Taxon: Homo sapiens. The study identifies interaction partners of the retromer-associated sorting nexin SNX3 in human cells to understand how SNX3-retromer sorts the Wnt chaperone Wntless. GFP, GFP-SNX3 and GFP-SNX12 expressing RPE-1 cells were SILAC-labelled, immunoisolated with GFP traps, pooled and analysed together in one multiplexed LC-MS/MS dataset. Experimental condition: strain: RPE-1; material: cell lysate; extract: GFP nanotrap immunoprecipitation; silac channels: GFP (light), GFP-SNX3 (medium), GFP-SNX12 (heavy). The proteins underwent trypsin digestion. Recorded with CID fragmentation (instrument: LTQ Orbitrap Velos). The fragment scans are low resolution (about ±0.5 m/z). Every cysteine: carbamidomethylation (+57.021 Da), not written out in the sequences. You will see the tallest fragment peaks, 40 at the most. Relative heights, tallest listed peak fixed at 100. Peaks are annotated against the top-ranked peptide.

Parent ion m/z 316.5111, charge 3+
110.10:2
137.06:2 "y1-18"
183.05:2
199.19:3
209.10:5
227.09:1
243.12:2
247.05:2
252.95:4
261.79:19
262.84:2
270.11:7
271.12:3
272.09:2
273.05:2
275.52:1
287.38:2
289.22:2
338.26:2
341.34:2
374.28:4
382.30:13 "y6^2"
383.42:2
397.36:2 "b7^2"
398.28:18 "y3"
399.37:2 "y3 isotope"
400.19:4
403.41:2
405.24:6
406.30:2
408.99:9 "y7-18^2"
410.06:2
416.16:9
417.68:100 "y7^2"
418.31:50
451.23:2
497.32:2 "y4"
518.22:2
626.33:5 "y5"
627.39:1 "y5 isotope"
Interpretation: LAHEVGWK[+8.0142] (very strong)
Calculated mass: 946.5116 Da
Precursor error: -0.1 ppm
Share of listed intensity explained: 51%
Backbone bonds with an ion: 6 of 7
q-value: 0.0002
Organism: Homo sapiens